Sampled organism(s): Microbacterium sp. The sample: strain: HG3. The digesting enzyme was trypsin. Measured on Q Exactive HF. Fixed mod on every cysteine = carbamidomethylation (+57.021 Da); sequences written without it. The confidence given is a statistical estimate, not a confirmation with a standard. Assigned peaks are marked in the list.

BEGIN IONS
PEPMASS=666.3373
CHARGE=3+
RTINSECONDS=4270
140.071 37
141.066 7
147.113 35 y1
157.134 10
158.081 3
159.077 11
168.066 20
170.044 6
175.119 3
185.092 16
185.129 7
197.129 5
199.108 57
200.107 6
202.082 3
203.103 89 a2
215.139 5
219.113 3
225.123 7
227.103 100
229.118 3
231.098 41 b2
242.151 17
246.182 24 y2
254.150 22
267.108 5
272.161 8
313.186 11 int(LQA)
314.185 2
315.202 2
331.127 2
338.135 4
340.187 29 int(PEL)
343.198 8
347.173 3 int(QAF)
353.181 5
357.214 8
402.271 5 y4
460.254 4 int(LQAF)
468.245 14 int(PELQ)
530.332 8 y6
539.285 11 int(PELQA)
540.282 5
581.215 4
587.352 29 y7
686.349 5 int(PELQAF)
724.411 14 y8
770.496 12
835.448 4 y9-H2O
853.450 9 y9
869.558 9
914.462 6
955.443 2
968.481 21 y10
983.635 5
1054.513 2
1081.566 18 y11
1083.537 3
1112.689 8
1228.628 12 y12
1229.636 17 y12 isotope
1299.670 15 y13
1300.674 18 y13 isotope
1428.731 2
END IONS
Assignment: TEPELQAFLDEHGGAGVVK, 99%
PTMs: none; Mass error: -0.0 ppm; Intensity explained: 49%; Bonds covered: 12 of 18; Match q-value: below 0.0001; Stretches of unproven order: T1-E2, P3-Q6, G14-A15, G16-V17